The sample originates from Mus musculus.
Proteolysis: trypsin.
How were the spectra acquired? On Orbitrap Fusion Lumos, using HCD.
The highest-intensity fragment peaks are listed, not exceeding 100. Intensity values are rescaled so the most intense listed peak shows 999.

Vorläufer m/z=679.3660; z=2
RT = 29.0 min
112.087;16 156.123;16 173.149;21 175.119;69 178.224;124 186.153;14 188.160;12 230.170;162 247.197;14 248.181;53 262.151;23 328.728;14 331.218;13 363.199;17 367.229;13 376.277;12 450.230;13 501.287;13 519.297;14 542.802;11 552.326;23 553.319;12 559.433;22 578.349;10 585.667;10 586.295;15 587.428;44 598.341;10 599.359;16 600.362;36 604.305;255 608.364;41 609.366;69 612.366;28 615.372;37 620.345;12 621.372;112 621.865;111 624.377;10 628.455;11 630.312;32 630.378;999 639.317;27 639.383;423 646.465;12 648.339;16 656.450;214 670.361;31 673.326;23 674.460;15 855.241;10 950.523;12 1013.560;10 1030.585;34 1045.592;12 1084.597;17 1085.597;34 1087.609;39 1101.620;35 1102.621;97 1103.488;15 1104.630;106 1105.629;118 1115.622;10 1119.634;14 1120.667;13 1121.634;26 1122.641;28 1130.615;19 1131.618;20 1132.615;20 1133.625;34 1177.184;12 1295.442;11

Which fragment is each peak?
112.087 immonium R-NH3; 175.119 y1; 230.170 whole tag; 262.151 y2; 363.199 y3; 450.230 y4; 559.433 a1; 586.295 y6-H2O; 587.428 b1; 604.305 y6; 630.378 p-H3PO4(2+); 656.450 b2-H3PO4; 670.361 p-H2O(2+); 673.326 y7-H3PO4

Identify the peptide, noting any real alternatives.
(+229.16)-K(+229.16)S(+79.97)PGSTSR, 99%

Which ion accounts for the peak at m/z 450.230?
What appears at m/z 450.230 is y4, namely the last 4 residues (STSR), charge 1+.